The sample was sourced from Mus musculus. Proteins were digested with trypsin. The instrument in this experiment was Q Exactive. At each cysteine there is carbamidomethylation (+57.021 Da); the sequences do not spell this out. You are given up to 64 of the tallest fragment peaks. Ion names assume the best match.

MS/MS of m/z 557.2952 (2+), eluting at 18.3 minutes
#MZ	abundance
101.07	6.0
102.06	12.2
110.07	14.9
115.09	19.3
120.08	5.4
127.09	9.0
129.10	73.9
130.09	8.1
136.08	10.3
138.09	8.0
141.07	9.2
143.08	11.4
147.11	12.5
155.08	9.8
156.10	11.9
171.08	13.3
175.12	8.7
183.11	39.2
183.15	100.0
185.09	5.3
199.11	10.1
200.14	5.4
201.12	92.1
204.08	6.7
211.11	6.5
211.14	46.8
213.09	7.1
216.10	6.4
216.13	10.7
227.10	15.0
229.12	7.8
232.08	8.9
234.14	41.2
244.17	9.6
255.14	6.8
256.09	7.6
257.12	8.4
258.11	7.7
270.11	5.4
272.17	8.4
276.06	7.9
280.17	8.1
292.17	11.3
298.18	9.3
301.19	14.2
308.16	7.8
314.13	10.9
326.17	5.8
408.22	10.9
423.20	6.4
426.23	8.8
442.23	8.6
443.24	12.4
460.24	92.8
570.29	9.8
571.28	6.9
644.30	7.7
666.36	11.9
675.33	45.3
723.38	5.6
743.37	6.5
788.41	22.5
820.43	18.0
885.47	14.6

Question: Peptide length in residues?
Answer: The peptide has 10 residues.

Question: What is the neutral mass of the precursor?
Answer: A neutral mass of 1112.576 Da follows from (m/z − 1.00728) × 2.

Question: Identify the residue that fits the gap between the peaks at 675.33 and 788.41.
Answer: Peak-to-peak difference 113.08; matches leucine or isoleucine (L/I), residue mass 113.08.

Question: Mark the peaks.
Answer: y1 +K (147.11), y2 +S (234.14), y4 +PE (460.24), y6 +SQ (675.33), y7 +L (788.41), y8 +P (885.47), y8²⁺ (443.24), b2 +EV (229.12), b3 +P (326.17), y1-H2O (129.10), y1-NH3 (130.09), y2-H2O (216.13), y4-H2O (442.23), y5-H2O (570.29), y5-NH3 (571.28), b2-H2O (211.11), b3-H2O (308.16), a1 (102.06), a2 (201.12), a3 (298.18), int PES (314.13), int PLSQ (426.23), immonium Q (101.07)

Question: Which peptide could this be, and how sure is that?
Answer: EVPLSQPESK
Confidence: almost certain, 99%

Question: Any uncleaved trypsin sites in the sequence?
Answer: No missed cleavages.

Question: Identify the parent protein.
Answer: Collagen alpha-3(VI) chain (Col6a3, E9PWQ3), residues 825 to 834.